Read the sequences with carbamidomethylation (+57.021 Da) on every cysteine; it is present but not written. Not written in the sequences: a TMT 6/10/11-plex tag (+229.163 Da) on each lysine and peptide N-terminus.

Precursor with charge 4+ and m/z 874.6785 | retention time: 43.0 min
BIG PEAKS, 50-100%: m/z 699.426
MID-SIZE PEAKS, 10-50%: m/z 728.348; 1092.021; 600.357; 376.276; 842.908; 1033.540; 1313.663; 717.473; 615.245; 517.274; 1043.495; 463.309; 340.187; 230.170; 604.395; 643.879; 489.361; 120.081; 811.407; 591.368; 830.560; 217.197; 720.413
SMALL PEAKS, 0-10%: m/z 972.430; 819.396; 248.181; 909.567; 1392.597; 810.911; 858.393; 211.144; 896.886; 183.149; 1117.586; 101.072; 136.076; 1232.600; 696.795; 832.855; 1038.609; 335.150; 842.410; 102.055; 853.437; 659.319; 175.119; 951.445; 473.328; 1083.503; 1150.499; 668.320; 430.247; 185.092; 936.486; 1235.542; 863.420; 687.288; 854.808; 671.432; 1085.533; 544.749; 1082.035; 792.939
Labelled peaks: y1 +K at 376.276, y2 +S at 463.309, y3 +Q at 591.368, y4 +E at 720.413, y6 +SE at 936.486, y7 +P at 1033.540, y7²⁺ at 517.274, y13²⁺ at 858.393, y15²⁺ +SV at 951.445, y17²⁺ +PS at 1043.495, y18²⁺ +P at 1092.021, b2 +AE at 430.247, b4 +GL at 600.357, b5 +V at 699.426, b7 +PL at 909.567, b8 +E at 1038.609, b10 +CD at 1313.663, y18-NH3²⁺ at 1083.503, a5 at 671.432, int PL-CO at 183.149, int PS at 185.092, int PL at 211.144, int PLE at 340.187, int PLECD at 615.245, immonium Q at 101.072, immonium E at 102.055, cleaved tag at 230.170
Top hit: AEGLVPLECDPPSSVSDTTQQPSEEQSK and a sodium ion in place of a proton (+21.982 Da), position not fixed by the fragments
Chance of being right: 90%
Also possible: none found
Measured neutral mass: 3494.685 Da

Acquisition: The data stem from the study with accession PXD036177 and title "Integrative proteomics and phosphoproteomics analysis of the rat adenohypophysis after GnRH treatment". Organism of origin: Rattus norvegicus. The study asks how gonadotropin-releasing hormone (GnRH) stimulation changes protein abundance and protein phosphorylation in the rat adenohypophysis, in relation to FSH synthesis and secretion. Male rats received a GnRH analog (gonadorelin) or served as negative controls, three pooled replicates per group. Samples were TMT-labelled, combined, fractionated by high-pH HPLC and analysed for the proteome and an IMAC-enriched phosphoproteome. The sample: material: adenohypophysis; multiplexed conditions: negative control and GnRH (gonadorelin) treated. Proteins were cut into peptides with trypsin. The instrument was Q Exactive HF, and the fragmentation method was HCD.